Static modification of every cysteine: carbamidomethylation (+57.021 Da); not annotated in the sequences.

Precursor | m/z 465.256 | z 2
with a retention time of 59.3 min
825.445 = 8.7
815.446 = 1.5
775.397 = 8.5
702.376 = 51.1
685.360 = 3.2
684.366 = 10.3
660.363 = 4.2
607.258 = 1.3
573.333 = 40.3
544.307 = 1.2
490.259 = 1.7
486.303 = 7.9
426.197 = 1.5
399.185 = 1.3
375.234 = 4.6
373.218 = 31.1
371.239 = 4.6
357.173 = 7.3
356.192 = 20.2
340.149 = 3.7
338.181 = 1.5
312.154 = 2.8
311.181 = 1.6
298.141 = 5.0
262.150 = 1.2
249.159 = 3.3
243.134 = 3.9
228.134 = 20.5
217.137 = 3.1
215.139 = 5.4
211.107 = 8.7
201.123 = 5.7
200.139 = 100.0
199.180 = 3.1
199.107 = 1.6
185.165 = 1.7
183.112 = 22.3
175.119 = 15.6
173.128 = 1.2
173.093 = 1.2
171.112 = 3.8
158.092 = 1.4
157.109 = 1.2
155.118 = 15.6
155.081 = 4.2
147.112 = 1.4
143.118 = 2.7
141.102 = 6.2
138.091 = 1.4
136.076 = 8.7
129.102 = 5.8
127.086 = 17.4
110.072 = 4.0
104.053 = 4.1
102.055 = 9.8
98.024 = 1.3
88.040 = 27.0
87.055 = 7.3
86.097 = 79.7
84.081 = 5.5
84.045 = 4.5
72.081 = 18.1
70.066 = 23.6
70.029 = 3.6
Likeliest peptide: NLESLPTR [0.99]
Modified residues: none
Formula: C39H68N12O14
Monoisotopic mass: 928.4978 Da
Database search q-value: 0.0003
Ions assigned:
825.445 = 8.7 "none"
815.446 = 1.5 "none"
775.397 = 8.5 "none"
702.376 = 51.1 "y6"
685.360 = 3.2 "none"
684.366 = 10.3 "y6-H2O"
660.363 = 4.2 "none"
607.258 = 1.3 "none"
573.333 = 40.3 "y5"
544.307 = 1.2 "none"
490.259 = 1.7 "none"
486.303 = 7.9 "y4"
426.197 = 1.5 "b4-H2O"
399.185 = 1.3 "none"
375.234 = 4.6 "none"
373.218 = 31.1 "y3"
371.239 = 4.6 "none"
357.173 = 7.3 "b3"
356.192 = 20.2 "y3-NH3"
340.149 = 3.7 "b3-NH3"
338.181 = 1.5 "none"
312.154 = 2.8 "none"
311.181 = 1.6 "none"
298.141 = 5.0 "none"
262.150 = 1.2 "none"
249.159 = 3.3 "none"
243.134 = 3.9 "internal LE"
228.134 = 20.5 "b2"
217.137 = 3.1 "none"
215.139 = 5.4 "internal LE-CO"
211.107 = 8.7 "b2-NH3"
201.123 = 5.7 "internal SL"
200.139 = 100.0 "a2"
199.180 = 3.1 "none"
199.107 = 1.6 "internal PT"
185.165 = 1.7 "none"
183.112 = 22.3 "internal SL-H2O"
175.119 = 15.6 "y1"
173.128 = 1.2 "internal SL-CO"
173.093 = 1.2 "none"
171.112 = 3.8 "internal PT-CO"
158.092 = 1.4 "y1-NH3"
157.109 = 1.2 "y1-H2O"
155.118 = 15.6 "none"
155.081 = 4.2 "none"
147.112 = 1.4 "none"
143.118 = 2.7 "none"
141.102 = 6.2 "none"
138.091 = 1.4 "none"
136.076 = 8.7 "none"
129.102 = 5.8 "none"
127.086 = 17.4 "none"
110.072 = 4.0 "none"
104.053 = 4.1 "none"
102.055 = 9.8 "imm(E)"
98.024 = 1.3 "none"
88.040 = 27.0 "none"
87.055 = 7.3 "a1"
86.097 = 79.7 "imm(L/I)"
84.081 = 5.5 "none"
84.045 = 4.5 "imm(E-H2O)"
72.081 = 18.1 "none"
70.066 = 23.6 "imm(P)"
70.029 = 3.6 "none"

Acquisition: The biological material was derived from Glycine max. Sample conditions: material: leaf; setting: growth chamber, vermiculite; time: 28 days after planting. Enzymatic digestion was performed using trypsin. What were the spectra measured on? Q Exactive HF.